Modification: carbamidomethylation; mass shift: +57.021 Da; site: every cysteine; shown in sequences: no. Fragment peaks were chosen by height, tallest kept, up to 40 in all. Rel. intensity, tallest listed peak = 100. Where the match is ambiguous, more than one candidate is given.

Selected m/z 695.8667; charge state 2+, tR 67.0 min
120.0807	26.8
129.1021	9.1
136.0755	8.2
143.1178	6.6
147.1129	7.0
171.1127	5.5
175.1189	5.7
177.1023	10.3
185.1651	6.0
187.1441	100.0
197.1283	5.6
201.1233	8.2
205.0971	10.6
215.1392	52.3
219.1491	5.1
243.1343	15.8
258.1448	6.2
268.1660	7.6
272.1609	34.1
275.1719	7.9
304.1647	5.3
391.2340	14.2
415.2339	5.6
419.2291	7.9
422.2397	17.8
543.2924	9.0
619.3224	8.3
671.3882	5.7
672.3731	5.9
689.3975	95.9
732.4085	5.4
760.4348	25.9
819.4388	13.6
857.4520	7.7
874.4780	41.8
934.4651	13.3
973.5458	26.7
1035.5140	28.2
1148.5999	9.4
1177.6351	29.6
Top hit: ELITDSIEIMAR (confidence 0.99)
PTMs: none; Molecular formula: C59H103N15O21S; Calculated mass: 1389.7174 Da; Bond coverage: 7 of 11; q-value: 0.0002; Species: Dehalobacter restrictus
Ions assigned: 175.12 -> y1, 215.14 -> a2, 243.13 -> b2, 619.32 -> y5, 732.41 -> y6, 819.44 -> y7, 934.47 -> y8, 1035.51 -> y9, 1148.60 -> y10
Further peaks fit a co-eluting peptide: TLGFVNAPGLFQK [z=2] - 147.11 -> y1, 272.16 -> b3, 275.17 -> y2, 419.23 -> b4, 422.24 -> y3, 689.40 -> y6, 760.43 -> y7, 857.45 -> b9, 874.48 -> y8, 973.55 -> y9, 1177.64 -> y11

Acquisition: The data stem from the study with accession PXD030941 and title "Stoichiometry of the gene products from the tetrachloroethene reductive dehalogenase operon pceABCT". Sample origin: Dehalobacter restrictus. The digesting enzyme was trypsin. Acquisition details: instrument Orbitrap Exploris 480, fragmentation HCD.